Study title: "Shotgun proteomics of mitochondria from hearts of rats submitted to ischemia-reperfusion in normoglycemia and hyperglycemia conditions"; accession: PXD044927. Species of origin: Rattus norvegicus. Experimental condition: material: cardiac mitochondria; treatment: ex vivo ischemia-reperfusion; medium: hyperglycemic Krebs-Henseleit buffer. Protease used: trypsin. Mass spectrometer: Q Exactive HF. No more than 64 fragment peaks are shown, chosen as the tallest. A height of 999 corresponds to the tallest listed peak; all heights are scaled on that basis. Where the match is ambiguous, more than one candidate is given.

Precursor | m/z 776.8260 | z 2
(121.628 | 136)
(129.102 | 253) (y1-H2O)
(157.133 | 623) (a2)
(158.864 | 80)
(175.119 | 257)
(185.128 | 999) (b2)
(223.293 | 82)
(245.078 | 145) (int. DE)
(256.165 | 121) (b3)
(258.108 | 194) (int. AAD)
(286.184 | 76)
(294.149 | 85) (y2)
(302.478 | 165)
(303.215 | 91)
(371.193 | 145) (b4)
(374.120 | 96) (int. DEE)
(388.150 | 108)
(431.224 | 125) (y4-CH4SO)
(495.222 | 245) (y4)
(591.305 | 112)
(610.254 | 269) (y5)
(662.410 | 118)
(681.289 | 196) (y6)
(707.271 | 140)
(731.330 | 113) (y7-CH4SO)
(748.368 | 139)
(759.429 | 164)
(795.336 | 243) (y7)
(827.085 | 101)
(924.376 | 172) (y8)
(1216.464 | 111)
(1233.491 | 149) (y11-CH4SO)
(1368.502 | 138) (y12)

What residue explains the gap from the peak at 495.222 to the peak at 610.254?
Difference 115.032, in line with aspartate (D) (residue mass 115.027).

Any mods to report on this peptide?
Yes, specifically oxidation on M13.

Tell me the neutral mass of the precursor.
Take the m/z, subtract 1.00728, multiply what remains by 2, and you get 1551.637 Da.

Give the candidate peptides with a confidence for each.
LAADEEENADSNM(ox)K [99%]

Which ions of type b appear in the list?
b2, b3 and b4.